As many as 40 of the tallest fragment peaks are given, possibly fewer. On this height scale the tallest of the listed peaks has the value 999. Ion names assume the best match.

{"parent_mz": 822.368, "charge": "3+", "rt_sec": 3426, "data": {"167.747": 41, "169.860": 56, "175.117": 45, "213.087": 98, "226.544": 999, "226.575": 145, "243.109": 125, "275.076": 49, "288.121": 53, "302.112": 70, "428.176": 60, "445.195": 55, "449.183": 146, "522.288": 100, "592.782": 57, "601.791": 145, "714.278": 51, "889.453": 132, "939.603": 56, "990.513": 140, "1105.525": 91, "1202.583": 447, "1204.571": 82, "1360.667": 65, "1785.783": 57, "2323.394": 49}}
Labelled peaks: y1+ (175.117), y8+ (889.453), y9+ (990.513), y10+ (1105.525), y11+ (1202.583), y11++ (601.791), y13+ (1360.667), b3+ (243.109), b5+ (445.195), y11-H2O++ (592.782), b8-H2O+ (714.278), int ASE (288.121)
Sequence: GGQMASEAVNC(+57.02)SAPDTGNMEVLAR, probability 90%
Chemical formula: C97H161N31O38S3 | Theoretical neutral mass: 2464.0781 Da | Share of listed intensity explained: 41% | Cleavages seen: 8 of 23 | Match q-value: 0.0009 | Protein match: Acyl-CoA dehydrogenase NM domain-like protein (DAEQUDRAFT_722791, A0A165SXG2) | Protein positions: 111-134 | Observed mass: 2464.082 Da | Order not fixed by the main ion series: G1-Q3, M4-A5, S6-C11, S12-A13, G17-A23

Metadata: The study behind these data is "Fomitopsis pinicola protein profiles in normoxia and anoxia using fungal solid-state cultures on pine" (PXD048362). Material from Fomitopsis pinicola was analysed. Proteins were cut into peptides with trypsin. The experiment used Orbitrap Exploris 480 as its mass spectrometer.